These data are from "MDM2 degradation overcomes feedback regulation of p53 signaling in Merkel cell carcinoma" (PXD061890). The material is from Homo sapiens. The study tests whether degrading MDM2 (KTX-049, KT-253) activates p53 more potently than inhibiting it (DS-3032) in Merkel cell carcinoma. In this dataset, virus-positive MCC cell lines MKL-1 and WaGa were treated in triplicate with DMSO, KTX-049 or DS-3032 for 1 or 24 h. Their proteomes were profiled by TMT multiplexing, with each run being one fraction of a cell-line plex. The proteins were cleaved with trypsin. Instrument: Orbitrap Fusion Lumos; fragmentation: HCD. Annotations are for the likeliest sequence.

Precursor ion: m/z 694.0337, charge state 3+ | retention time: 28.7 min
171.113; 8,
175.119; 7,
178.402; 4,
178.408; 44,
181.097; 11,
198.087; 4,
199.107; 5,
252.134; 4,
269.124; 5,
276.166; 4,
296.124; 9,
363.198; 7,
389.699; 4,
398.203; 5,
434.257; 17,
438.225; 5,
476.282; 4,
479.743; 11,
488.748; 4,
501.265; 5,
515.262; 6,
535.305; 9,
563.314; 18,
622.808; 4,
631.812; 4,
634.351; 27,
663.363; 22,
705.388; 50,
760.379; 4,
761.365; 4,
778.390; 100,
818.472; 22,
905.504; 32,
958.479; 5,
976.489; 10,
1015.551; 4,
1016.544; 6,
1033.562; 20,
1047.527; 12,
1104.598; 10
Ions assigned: y1 +R = 175.119; y2 +T = 276.166; y3 +S = 363.198; y4 +L = 476.282; y5 +S = 563.314; y6 +A = 634.351; y7 +A = 705.388; y8 +L = 818.472; y9 +S = 905.504; y10 +Q = 1033.562; y11 +A = 1104.598; b1 +[TMTpro]-E = 434.257; b2 +T = 535.305; b3 +Q = 663.363; b4 +D = 778.390; b6 +PT = 976.489; b7 +A = 1047.527; y10-H2O = 1015.551; y10-NH3 = 1016.544; b4-H2O = 760.379; b4-NH3 = 761.365; b6-H2O = 958.479; int PT-CO = 171.113; int PT-H2O = 181.097; int PT = 199.107; int PTAQ = 398.203
Candidate sequences:
* [TMTpro]-ETQDPTAQSLAASLSTR (prob. 0.99)
Precursor error: +1.2 ppm; Intensity explained: 79%; Backbone bonds with an ion: 15 of 16; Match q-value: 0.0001; Source protein: von Willebrand factor A domain-containing protein 8 (VWA8, A3KMH1); Protein positions: 644-660; Neutral mass: 2079.079 Da; Residues whose order the peaks leave open: P5-T6